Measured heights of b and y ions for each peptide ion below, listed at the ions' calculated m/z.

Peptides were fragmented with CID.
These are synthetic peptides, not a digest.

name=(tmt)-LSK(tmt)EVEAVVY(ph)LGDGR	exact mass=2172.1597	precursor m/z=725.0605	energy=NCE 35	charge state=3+
m/z:232.140 | i:26 | label:y2
m/z:343.254 | i:11 | label:b1
m/z:347.167 | i:2 | label:y3
m/z:380.655 | i:2 | label:y6++
m/z:394.276 | i:4 | label:b3++
m/z:404.189 | i:3 | label:y4
m/z:430.286 | i:3 | label:b2
m/z:458.797 | i:28 | label:b4++
m/z:479.723 | i:2 | label:y8++
m/z:508.331 | i:22 | label:b5++
m/z:515.242 | i:2 | label:y9++
m/z:517.273 | i:4 | label:y5
m/z:572.853 | i:24 | label:b6++
m/z:579.763 | i:3 | label:y10++
m/z:608.371 | i:45 | label:b7++
m/z:629.297 | i:5 | label:y11++
m/z:657.905 | i:29 | label:b8++
m/z:693.819 | i:100 | label:y12++
m/z:707.440 | i:46 | label:b9++
m/z:760.303 | i:9 | label:y6
m/z:787.544 | i:4 | label:b3
m/z:828.954 | i:35 | label:b10++
m/z:859.371 | i:13 | label:y7
m/z:872.448 | i:8 | label:y13++
m/z:885.496 | i:11 | label:b11++
m/z:914.007 | i:3 | label:b12++
m/z:915.964 | i:7 | label:y14++
m/z:916.587 | i:13 | label:b4
m/z:958.439 | i:8 | label:y8
m/z:971.521 | i:94 | label:b13++
m/z:1000.031 | i:6 | label:b14++
m/z:1015.655 | i:4 | label:b5
m/z:1029.476 | i:9 | label:y9
m/z:1144.698 | i:3 | label:b6
m/z:1158.519 | i:3 | label:y10
m/z:1215.735 | i:3 | label:b7
m/z:1257.588 | i:3 | label:y11
m/z:1314.803 | i:2 | label:b8

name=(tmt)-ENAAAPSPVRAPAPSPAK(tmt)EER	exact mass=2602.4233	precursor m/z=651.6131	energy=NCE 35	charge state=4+
m/z:304.162 | i:21 | label:y2
m/z:359.213 | i:7 | label:b1
m/z:431.253 | i:1 | label:y5++
m/z:433.204 | i:2 | label:y3
m/z:473.256 | i:7 | label:b2
m/z:479.780 | i:12 | label:y6++
m/z:513.293 | i:2 | label:y12+++
m/z:523.296 | i:2 | label:y7++
m/z:544.293 | i:13 | label:b3
m/z:546.316 | i:3 | label:y13+++
m/z:571.822 | i:19 | label:y8++
m/z:578.667 | i:8 | label:y14+++
m/z:607.341 | i:7 | label:y9++
m/z:611.841 | i:23 | label:b10++
m/z:615.330 | i:23 | label:b4
m/z:640.028 | i:39 | label:y16+++
m/z:655.867 | i:3 | label:y10++
m/z:663.707 | i:9 | label:y17+++
m/z:686.367 | i:38 | label:b5
m/z:687.387 | i:20 | label:y18+++
m/z:691.385 | i:22 | label:y11++
m/z:695.886 | i:2 | label:b12++
m/z:724.416 | i:11 | label:b18+++
m/z:731.404 | i:17 | label:b13++
m/z:749.080 | i:7 | label:y20+++
m/z:767.430 | i:100 | label:b19+++
m/z:790.462 | i:2 | label:y4
m/z:810.444 | i:63 | label:b20+++
m/z:818.970 | i:2 | label:y13++
m/z:823.447 | i:13 | label:b15++
m/z:861.499 | i:1 | label:y5
m/z:867.497 | i:4 | label:y14++
m/z:870.452 | i:9 | label:b7
m/z:871.973 | i:4 | label:b16++
m/z:907.492 | i:3 | label:b17++
m/z:911.013 | i:2 | label:y15++
m/z:958.552 | i:2 | label:y6
m/z:959.539 | i:28 | label:y16++
m/z:995.058 | i:7 | label:y17++
m/z:1030.576 | i:4 | label:y18++
m/z:1045.584 | i:2 | label:y7
m/z:1066.573 | i:2 | label:b9
m/z:1123.116 | i:1 | label:y20++
m/z:1142.637 | i:2 | label:y8
m/z:1310.727 | i:2 | label:y10

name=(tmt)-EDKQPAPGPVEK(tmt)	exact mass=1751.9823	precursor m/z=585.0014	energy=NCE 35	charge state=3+
m/z:351.223 | i:13 | label:y4++
m/z:359.213 | i:2 | label:b1
m/z:365.700 | i:1 | label:b4++
m/z:376.276 | i:5 | label:y1
m/z:379.734 | i:2 | label:y5++
m/z:414.227 | i:2 | label:b5++
m/z:428.260 | i:100 | label:y6++
m/z:449.745 | i:36 | label:b6++
m/z:463.779 | i:1 | label:y7++
m/z:474.240 | i:1 | label:b2
m/z:498.272 | i:3 | label:b7++
m/z:505.318 | i:14 | label:y2
m/z:512.305 | i:7 | label:y8++
m/z:526.782 | i:7 | label:b8++
m/z:575.309 | i:3 | label:b9++
m/z:602.335 | i:4 | label:b3
m/z:604.387 | i:1 | label:y3
m/z:624.843 | i:3 | label:b10++
m/z:689.364 | i:3 | label:b11++
m/z:697.896 | i:1 | label:y11++
m/z:701.440 | i:8 | label:y4
m/z:730.393 | i:8 | label:b4
m/z:758.461 | i:7 | label:y5
m/z:855.514 | i:34 | label:y6
m/z:898.483 | i:31 | label:b6
m/z:995.536 | i:1 | label:b7
m/z:1023.604 | i:2 | label:y8
m/z:1052.557 | i:2 | label:b8

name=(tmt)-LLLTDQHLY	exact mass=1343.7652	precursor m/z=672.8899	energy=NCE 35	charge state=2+
m/z:295.165 | i:2 | label:y2
m/z:343.254 | i:3 | label:b1
m/z:432.224 | i:3 | label:y3
m/z:456.338 | i:2 | label:b2
m/z:525.811 | i:100 | label:b7++
m/z:560.283 | i:8 | label:y4
m/z:569.422 | i:5 | label:b3
m/z:582.353 | i:74 | label:b8++
m/z:776.357 | i:1 | label:y6
m/z:785.497 | i:34 | label:b5
m/z:913.556 | i:36 | label:b6
m/z:1002.525 | i:1 | label:y8
m/z:1050.615 | i:5 | label:b7

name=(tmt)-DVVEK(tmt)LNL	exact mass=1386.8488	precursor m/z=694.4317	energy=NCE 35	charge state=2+
m/z:345.197 | i:55 | label:b1
m/z:444.266 | i:33 | label:b2
m/z:515.321 | i:84 | label:b5++
m/z:543.334 | i:25 | label:b3
m/z:571.863 | i:65 | label:b6++
m/z:628.884 | i:100 | label:b7++
m/z:672.377 | i:55 | label:b4
m/z:716.487 | i:33 | label:y4
m/z:845.529 | i:33 | label:y5
m/z:944.598 | i:37 | label:y6
m/z:1029.635 | i:2 | label:b5
m/z:1043.666 | i:33 | label:y7
m/z:1142.719 | i:2 | label:b6

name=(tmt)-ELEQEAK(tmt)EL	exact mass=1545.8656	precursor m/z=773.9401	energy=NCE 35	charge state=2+
m/z:359.213 | i:22 | label:b1
m/z:472.297 | i:15 | label:b2
m/z:473.774 | i:2 | label:y6++
m/z:601.339 | i:32 | label:b3
m/z:618.402 | i:16 | label:y3
m/z:643.871 | i:63 | label:b7++
m/z:689.440 | i:33 | label:y4
m/z:708.393 | i:100 | label:b8++
m/z:729.398 | i:16 | label:b4
m/z:818.482 | i:15 | label:y5
m/z:858.441 | i:30 | label:b5
m/z:929.478 | i:21 | label:b6
m/z:946.541 | i:28 | label:y6
m/z:1075.583 | i:19 | label:y7
m/z:1188.667 | i:24 | label:y8

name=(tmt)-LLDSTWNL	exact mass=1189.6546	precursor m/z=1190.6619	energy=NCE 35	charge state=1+
m/z:343.254 | i:5 | label:b1
m/z:456.338 | i:13 | label:b2
m/z:571.365 | i:91 | label:b3
m/z:658.397 | i:20 | label:b4
m/z:735.331 | i:2 | label:y6
m/z:759.445 | i:45 | label:b5
m/z:848.415 | i:6 | label:y7
m/z:945.524 | i:50 | label:b6
m/z:1059.567 | i:100 | label:b7

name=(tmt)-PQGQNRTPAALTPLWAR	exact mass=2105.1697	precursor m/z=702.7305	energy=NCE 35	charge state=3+
m/z:321.690 | i:4 | label:y5++
m/z:372.214 | i:2 | label:y6++
m/z:432.235 | i:4 | label:y3
m/z:455.282 | i:57 | label:b2
m/z:499.793 | i:2 | label:y9++
m/z:506.280 | i:23 | label:b7++
m/z:512.303 | i:4 | label:b3
m/z:545.319 | i:5 | label:y4
m/z:548.319 | i:4 | label:y10++
m/z:554.807 | i:4 | label:b8++
m/z:590.325 | i:12 | label:b9++
m/z:598.843 | i:4 | label:y11++
m/z:625.844 | i:29 | label:b10++
m/z:640.362 | i:18 | label:b4
m/z:642.372 | i:32 | label:y5
m/z:676.893 | i:48 | label:y12++
m/z:682.386 | i:100 | label:b11++
m/z:732.910 | i:36 | label:b12++
m/z:733.915 | i:29 | label:y13++
m/z:743.420 | i:29 | label:y6
m/z:754.405 | i:11 | label:b5
m/z:781.436 | i:4 | label:b13++
m/z:797.944 | i:2 | label:y14++
m/z:826.455 | i:16 | label:y15++
m/z:837.978 | i:80 | label:b14++
m/z:856.504 | i:18 | label:y7
m/z:890.484 | i:12 | label:y16++
m/z:910.506 | i:5 | label:b6
m/z:927.541 | i:16 | label:y8
m/z:931.018 | i:23 | label:b15++
m/z:966.536 | i:61 | label:b16++
m/z:998.578 | i:5 | label:y9
m/z:1011.553 | i:2 | label:b7
m/z:1095.631 | i:45 | label:y10
m/z:1179.643 | i:4 | label:b9
m/z:1196.679 | i:18 | label:y11
m/z:1250.680 | i:5 | label:b10
m/z:1464.812 | i:4 | label:b12

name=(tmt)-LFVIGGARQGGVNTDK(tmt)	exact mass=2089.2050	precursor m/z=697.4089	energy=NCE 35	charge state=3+
m/z:343.254 | i:24 | label:b1
m/z:376.276 | i:63 | label:y1
m/z:490.323 | i:26 | label:b2
m/z:491.303 | i:14 | label:y2
m/z:522.332 | i:21 | label:b8++
m/z:586.361 | i:4 | label:b9++
m/z:589.391 | i:37 | label:b3
m/z:592.350 | i:9 | label:y3
m/z:602.336 | i:3 | label:y9++
m/z:614.872 | i:3 | label:b10++
m/z:637.854 | i:3 | label:y10++
m/z:643.383 | i:7 | label:b11++
m/z:666.365 | i:11 | label:y11++
m/z:702.475 | i:13 | label:b4
m/z:706.393 | i:14 | label:y4
m/z:749.938 | i:9 | label:b13++
m/z:751.418 | i:47 | label:y13++
m/z:759.497 | i:7 | label:b5
m/z:800.462 | i:29 | label:b14++
m/z:805.462 | i:3 | label:y5
m/z:816.518 | i:6 | label:b6
m/z:857.976 | i:72 | label:b15++
m/z:862.483 | i:4 | label:y6
m/z:874.486 | i:100 | label:y15++
m/z:887.555 | i:9 | label:b7
m/z:919.505 | i:10 | label:y7
m/z:1043.656 | i:1 | label:b8
m/z:1047.563 | i:7 | label:y8
m/z:1384.826 | i:1 | label:b12
m/z:1714.944 | i:1 | label:b15